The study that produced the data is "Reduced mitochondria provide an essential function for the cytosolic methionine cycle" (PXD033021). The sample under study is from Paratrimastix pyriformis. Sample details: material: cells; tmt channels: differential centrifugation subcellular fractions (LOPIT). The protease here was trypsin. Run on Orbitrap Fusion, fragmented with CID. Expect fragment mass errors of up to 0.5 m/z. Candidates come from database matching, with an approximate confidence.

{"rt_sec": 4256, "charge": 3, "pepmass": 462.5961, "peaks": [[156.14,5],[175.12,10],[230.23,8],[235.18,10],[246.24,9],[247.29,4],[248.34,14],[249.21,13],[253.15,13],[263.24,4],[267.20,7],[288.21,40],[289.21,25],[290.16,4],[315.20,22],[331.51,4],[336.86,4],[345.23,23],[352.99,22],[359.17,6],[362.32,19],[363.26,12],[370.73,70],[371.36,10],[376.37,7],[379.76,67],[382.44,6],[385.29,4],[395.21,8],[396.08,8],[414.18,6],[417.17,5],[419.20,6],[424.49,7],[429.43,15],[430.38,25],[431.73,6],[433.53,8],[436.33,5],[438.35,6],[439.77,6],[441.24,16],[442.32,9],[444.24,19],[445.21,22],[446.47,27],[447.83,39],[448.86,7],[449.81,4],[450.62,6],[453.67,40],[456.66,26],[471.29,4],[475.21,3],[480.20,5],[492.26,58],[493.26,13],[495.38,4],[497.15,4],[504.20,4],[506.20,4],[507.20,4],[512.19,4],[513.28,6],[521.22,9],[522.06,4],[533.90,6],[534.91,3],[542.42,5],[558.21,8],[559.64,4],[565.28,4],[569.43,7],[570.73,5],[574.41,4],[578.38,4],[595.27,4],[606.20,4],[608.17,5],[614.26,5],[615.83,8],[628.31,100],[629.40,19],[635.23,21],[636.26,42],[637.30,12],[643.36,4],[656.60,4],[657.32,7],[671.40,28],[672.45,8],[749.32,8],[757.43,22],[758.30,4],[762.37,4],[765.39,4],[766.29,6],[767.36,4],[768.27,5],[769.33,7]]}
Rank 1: [+229.1629]-IVADEHFVAR
How sure: 99%
Modifications: a TMT 6/10/11-plex tag on the N-terminus
Formula: C60[13C]4H101N16[15N]O17
Calculated monoisotopic mass: 1384.7666 Da
Intensity explained: 26%
Bond coverage: 6 of 9
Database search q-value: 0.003
Measured neutral mass: 1384.766 Da
Specificity: one end was not made by the enzyme
Residues whose order the peaks leave open: I1-D4
What each peak is:
mz,ion
175.12,y1
246.24,y2
345.23,y3
492.26,y4
628.31,b4
757.43,b5
447.83,b6++
521.22,b7++
495.38,b3-H2O
315.20,y5++ or a1
456.66,prec-H2O+++
493.26,y4 M+1
758.30,b5 M+1